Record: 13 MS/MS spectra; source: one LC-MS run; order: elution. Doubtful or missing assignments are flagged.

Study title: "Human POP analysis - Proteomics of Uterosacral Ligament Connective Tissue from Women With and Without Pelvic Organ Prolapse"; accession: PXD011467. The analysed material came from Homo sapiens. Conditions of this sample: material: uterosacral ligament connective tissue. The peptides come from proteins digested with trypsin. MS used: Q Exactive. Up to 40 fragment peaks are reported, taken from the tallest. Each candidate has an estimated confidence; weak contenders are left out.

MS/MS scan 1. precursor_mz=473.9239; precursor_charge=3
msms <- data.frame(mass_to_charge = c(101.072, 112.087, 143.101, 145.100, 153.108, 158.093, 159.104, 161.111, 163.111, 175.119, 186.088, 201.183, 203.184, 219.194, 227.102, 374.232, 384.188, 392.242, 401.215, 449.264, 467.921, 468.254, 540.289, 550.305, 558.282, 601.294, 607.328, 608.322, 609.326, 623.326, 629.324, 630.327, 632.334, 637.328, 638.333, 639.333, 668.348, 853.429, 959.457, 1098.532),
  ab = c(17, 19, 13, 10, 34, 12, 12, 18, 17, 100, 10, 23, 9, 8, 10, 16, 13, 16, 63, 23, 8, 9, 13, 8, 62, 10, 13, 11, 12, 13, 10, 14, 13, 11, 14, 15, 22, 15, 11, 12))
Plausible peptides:
1. [+304.2054]-SGTGQQRPER (prob. 99%)
Fragment assignments: Q immonium at 101.072, R-NH3 immonium at 112.087, y1-NH3+ at 158.093, y1+ at 175.119, internal GQ at 186.088, internal PE at 227.102, y3-NH3+ at 384.188, b1+ at 392.242, y3+ at 401.215, b2+ at 449.264, prec-H2O+++ at 467.921, prec-NH3+++ at 468.254, y4-NH3+ at 540.289, b3+ at 550.305, b4+ at 607.328, b9++ at 623.326, y5-NH3+ at 668.348, y7-NH3+ at 853.429

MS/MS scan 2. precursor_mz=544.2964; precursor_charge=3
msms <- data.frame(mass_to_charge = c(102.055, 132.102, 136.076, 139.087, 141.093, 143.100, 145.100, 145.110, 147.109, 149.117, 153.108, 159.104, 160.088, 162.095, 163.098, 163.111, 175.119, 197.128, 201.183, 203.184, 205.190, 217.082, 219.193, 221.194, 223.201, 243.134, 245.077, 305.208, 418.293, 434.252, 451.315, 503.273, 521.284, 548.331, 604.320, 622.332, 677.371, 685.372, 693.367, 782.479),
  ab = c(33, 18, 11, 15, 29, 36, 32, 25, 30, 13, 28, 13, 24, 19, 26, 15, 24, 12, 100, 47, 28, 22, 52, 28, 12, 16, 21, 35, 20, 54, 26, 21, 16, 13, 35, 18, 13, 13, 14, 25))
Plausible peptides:
1. [+304.2054]-ESTAEK[+304.2054]DEL with an M+1 precursor (prob. 99%)
Fragment assignments: E immonium at 102.055, y1+ at 132.102, y2-H2O+ at 243.134, cleaved tag at 305.208, b1+ at 434.252, b2-H2O+ at 503.273, b2+ at 521.284, b3-H2O+ at 604.320, b3+ at 622.332, b7++ at 685.372, b4+ at 693.367

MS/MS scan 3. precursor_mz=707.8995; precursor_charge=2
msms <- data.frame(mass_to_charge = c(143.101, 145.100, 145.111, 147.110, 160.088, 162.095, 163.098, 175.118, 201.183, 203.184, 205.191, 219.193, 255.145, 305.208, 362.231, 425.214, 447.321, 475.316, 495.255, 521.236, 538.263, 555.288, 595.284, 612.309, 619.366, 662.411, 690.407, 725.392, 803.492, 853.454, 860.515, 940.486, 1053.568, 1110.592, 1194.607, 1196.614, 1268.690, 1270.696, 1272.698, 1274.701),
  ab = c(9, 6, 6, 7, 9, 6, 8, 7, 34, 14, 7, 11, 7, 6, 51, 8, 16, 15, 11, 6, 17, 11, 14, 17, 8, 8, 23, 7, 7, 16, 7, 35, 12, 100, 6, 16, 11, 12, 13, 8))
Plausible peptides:
1. [+304.2054]-GISGAIGP[+15.9949]P[+15.9949]GPR (prob. 75%)
Fragment assignments: y1+ at 175.118, y2-NH3+ at 255.145, b1+ at 362.231, y4-NH3+ at 425.214, a2+ at 447.321, b2+ at 475.316, y5-NH3+ at 538.263, y5+ at 555.288, y6-NH3+ at 595.284, y6+ at 612.309, b4+ at 619.366, a5+ at 662.411, b5+ at 690.407, y7+ at 725.392, b6+ at 803.492, y9+ at 853.454, b7+ at 860.515, y10+ at 940.486, y11+ at 1053.568

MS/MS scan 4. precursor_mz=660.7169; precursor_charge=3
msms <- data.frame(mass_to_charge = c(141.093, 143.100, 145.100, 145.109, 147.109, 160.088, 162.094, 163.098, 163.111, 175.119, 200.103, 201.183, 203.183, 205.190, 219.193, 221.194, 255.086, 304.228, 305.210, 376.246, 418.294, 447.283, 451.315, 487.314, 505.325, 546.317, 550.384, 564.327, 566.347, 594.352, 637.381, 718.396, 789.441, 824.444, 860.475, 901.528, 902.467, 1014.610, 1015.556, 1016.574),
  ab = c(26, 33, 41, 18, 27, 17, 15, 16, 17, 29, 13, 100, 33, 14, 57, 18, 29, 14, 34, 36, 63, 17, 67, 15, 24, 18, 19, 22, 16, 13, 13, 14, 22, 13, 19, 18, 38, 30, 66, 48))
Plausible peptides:
1. [+304.2054]-ASTPGAAAQIQEVK[+304.2054] with an M+1 precursor (prob. 98%)
Fragment assignments: cleaved tag at 305.210, b1+ at 376.246, y1+ at 451.315, b3-H2O+ at 546.317, y2+ at 550.384, b3+ at 564.327, b5+ at 718.396, b6+ at 789.441, b7+ at 860.475

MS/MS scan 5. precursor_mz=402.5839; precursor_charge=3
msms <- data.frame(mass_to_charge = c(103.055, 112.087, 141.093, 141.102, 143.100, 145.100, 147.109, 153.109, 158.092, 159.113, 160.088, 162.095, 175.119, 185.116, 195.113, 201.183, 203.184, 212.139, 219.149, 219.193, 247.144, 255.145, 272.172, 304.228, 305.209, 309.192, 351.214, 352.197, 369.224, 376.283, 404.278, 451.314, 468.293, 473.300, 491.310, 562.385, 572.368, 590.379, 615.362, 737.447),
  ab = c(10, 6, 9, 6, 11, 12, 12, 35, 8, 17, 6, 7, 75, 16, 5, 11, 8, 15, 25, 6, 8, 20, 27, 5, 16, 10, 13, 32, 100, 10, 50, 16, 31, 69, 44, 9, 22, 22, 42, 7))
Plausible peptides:
1. [+304.2054]-VSVFVPPR with an M+1 precursor (prob. 99%)
Fragment assignments: R-NH3 immonium at 112.087, y1-NH3+ at 158.092, y1+ at 175.119, y3++ at 185.116, internal PP at 195.113, internal VF-CO at 219.149, internal VF at 247.144, y2-NH3+ at 255.145, y2+ at 272.172, y3-H2O+ at 351.214, y3-NH3+ at 352.197, y3+ at 369.224, a1+ at 376.283, b1+ at 404.278, y4+ at 468.293, b2-H2O+ at 473.300, b2+ at 491.310, a3+ at 562.385, b3-H2O+ at 572.368, b3+ at 590.379, y5+ at 615.362, b4+ at 737.447

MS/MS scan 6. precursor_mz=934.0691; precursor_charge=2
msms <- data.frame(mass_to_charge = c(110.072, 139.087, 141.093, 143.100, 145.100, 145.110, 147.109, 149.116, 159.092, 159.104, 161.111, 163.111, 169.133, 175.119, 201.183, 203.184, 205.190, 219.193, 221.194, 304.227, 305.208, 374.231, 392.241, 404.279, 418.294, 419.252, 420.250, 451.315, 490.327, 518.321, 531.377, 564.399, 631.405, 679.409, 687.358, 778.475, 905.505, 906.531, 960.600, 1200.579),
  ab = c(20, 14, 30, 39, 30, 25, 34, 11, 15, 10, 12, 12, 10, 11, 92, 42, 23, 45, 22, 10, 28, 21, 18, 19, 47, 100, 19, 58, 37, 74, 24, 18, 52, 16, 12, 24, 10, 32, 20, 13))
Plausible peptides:
1. [+304.2054]-NVIFQPVAELK[+304.2054] with an M+1 precursor (prob. 99%)
Fragment assignments: cleaved tag at 305.208, b1+ at 419.252, y1+ at 451.315, a2+ at 490.327, b2+ at 518.321, y2+ at 564.399, b3+ at 631.405, b4+ at 778.475, b5+ at 906.531, y6+ at 960.600

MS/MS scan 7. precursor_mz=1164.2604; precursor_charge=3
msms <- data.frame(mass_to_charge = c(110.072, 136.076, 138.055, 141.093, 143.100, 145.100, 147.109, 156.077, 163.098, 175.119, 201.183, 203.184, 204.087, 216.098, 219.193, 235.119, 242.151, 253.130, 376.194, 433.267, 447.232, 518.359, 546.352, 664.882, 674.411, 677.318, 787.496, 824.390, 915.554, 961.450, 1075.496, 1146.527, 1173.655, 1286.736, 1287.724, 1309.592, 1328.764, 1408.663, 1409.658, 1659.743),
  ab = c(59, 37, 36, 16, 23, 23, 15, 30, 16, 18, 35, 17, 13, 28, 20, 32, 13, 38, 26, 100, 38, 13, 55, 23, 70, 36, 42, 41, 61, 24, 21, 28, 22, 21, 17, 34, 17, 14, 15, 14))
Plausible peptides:
1. [+304.2054]-QLQLQGGSGLNTGSALSYVYANHFTEAGGSR with an M+3 precursor (prob. 95%)
Fragment assignments: H immonium at 110.072, Y immonium at 136.076, y1+ at 175.119, internal NT at 216.098, internal LQ at 242.151, y4+ at 376.194, b1+ at 433.267, y5+ at 447.232, a2+ at 518.359, b2+ at 546.352, b3+ at 674.411, y7+ at 677.318, b4+ at 787.496, y8+ at 824.390, b5+ at 915.554, y9+ at 961.450, y10+ at 1075.496, y11+ at 1146.527, b9+ at 1173.655, b10+ at 1286.736, y12+ at 1309.592, y13+ at 1408.663, y13+ M+1 at 1409.658

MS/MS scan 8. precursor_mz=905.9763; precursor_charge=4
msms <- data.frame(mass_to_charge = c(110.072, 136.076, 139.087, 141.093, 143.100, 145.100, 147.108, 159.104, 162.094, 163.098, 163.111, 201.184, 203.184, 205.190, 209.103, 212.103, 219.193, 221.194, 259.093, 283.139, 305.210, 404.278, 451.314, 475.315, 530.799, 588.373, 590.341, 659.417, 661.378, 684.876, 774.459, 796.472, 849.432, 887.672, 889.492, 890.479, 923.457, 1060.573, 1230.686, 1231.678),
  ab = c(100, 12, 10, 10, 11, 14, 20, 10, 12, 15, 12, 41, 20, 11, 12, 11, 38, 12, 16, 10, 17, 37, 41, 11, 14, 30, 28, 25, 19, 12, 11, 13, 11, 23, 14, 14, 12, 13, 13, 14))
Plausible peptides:
1. [+304.2054]-VADALTNAVAHVDDM[+15.9949]PNALSALSDLHAHK[+304.2054] (prob. 80%)
Fragment assignments: H immonium at 110.072, internal AH at 209.103, internal PN at 212.103, internal PNA at 283.139, cleaved tag at 305.210, b1+ at 404.278, y1+ at 451.314, b2+ at 475.315, y2+ at 588.373, b3+ at 590.341, y3+ at 659.417, b4+ at 661.378, b5+ at 774.459, y4+ at 796.472, y14++ at 889.492, b8+ at 1060.573, b10+ at 1230.686, b10+ M+1 at 1231.678

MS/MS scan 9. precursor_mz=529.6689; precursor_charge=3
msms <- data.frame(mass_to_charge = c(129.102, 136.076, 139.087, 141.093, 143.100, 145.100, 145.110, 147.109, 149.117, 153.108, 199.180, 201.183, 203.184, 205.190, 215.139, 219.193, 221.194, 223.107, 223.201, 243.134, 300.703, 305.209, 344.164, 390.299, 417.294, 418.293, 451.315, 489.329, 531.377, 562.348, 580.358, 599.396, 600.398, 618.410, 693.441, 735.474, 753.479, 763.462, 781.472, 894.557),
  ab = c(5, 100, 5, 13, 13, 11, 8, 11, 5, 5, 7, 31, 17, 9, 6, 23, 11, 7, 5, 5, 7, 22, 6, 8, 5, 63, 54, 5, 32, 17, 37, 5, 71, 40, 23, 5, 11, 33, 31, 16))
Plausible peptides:
1. [+304.2054]-ILSYLLEK[+304.2054] (prob. 95%)
2. [+304.2054]-IISYLIEK[+304.2054] (prob. 5%)
Fragment assignments (best match): Y immonium at 136.076, internal LE-CO at 215.139, internal LE at 243.134, cleaved tag at 305.209, a1+ at 390.299, b1+ at 418.293, y1+ at 451.315, b2+ at 531.377, y2-H2O+ at 562.348, y2+ at 580.358, b3-H2O+ at 600.398, b3+ at 618.410, y3+ at 693.441, a4+ at 753.479, b4-H2O+ at 763.462, b4+ at 781.472, b5+ at 894.557

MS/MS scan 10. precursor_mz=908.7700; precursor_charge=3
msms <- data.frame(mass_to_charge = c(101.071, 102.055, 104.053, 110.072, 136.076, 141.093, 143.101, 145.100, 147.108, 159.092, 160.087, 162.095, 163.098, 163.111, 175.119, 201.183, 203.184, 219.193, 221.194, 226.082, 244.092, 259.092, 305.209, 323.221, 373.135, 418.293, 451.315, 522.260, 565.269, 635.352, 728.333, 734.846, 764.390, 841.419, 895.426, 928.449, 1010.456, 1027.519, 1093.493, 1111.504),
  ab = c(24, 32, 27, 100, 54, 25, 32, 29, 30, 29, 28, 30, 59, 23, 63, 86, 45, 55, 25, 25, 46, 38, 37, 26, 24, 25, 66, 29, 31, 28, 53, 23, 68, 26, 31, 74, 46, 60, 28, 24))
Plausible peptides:
1. [+304.2054]-GC[+57.0215]IEMDTLNEEVVSLYNFER with an M+2 precursor (prob. 95%)
2. [+304.2054]-GC[+57.0215]IEMDTLN[+0.9840]EEVVSLYNFER with an M+1 precursor (prob. 5%)
Fragment assignments (best match): E immonium at 102.055, M immonium at 104.053, Y immonium at 136.076, y1+ at 175.119, cleaved tag at 305.209, internal NEE at 373.135, b2+ at 522.260, y4+ at 565.269, b3+ at 635.352, y5+ at 728.333, b4+ at 764.390, y6+ at 841.419, b5+ at 895.426, y7+ at 928.449, b6+ at 1010.456, y8+ at 1027.519, b7-H2O+ at 1093.493, b7+ at 1111.504

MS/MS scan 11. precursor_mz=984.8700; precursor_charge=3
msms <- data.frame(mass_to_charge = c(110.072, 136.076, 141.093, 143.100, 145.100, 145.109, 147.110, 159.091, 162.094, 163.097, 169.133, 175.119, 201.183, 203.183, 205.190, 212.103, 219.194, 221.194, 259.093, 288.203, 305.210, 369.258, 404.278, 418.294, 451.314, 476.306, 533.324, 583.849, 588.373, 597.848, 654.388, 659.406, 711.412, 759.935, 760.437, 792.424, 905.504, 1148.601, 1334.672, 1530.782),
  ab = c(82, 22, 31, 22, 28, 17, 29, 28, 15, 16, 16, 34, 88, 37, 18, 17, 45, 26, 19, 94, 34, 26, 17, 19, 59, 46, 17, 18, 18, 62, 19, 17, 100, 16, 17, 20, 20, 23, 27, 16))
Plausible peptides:
1. [+304.2054]-K[+304.2054]VDNELNPVWNEILEFDLR with an M+1 precursor (prob. 99%)
Fragment assignments: W immonium at 159.091, y1+ at 175.119, internal NP at 212.103, y2+ at 288.203, cleaved tag at 305.210, b1++ at 369.258, b3++ at 476.306, b4++ at 533.324, b5++ at 597.848, b6++ at 654.388, b7++ at 711.412, b8++ at 759.935, b8++ M+1 at 760.437, y6+ at 792.424, y7+ at 905.504, y9+ at 1148.601, y10+ at 1334.672, y12+ at 1530.782

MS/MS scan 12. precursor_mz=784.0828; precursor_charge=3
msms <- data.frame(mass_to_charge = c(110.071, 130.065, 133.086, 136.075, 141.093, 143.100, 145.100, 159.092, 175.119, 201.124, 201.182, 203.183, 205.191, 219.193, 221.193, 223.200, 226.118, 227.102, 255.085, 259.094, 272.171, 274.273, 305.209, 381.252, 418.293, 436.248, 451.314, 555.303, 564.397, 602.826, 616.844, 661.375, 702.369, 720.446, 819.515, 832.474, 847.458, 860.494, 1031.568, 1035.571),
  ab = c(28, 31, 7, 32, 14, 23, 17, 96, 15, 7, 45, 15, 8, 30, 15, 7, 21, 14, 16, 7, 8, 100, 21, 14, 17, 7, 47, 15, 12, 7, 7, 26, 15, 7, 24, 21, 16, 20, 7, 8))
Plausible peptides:
1. [+304.2054]-SYFPESWLWEVHLVPR with an M+1 precursor (prob. 65%)
Fragment assignments: H immonium at 110.071, Y immonium at 136.075, W immonium at 159.092, y1+ at 175.119, y2+ at 272.171, cleaved tag at 305.209, b2+ at 555.303, b3+ at 702.369, y6+ at 720.446, y7-NH3+ at 832.474, y8+ at 1035.571

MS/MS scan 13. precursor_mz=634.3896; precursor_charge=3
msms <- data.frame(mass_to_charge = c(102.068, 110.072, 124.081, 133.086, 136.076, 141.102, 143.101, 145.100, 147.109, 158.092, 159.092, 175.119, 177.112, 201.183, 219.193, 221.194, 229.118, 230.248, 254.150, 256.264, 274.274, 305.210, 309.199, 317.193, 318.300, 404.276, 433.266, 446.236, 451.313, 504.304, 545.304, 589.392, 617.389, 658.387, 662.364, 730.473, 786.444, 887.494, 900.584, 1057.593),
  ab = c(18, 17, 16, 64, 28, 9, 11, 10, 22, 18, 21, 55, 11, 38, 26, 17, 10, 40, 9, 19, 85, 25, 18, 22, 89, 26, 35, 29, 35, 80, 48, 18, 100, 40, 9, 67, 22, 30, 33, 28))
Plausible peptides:
1. [+304.2054]-QALLLGLTQLVEAAR with an M+1 precursor (prob. 99%)
Fragment assignments: y1-NH3+ at 158.092, y1+ at 175.119, internal VE at 229.118, cleaved tag at 305.210, y3+ at 317.193, b1+ at 433.266, y4+ at 446.236, b2+ at 504.304, y5+ at 545.304, a3+ at 589.392, b3+ at 617.389, y6+ at 658.387, b4+ at 730.473, y7+ at 786.444, y8+ at 887.494, b6+ at 900.584, y10+ at 1057.593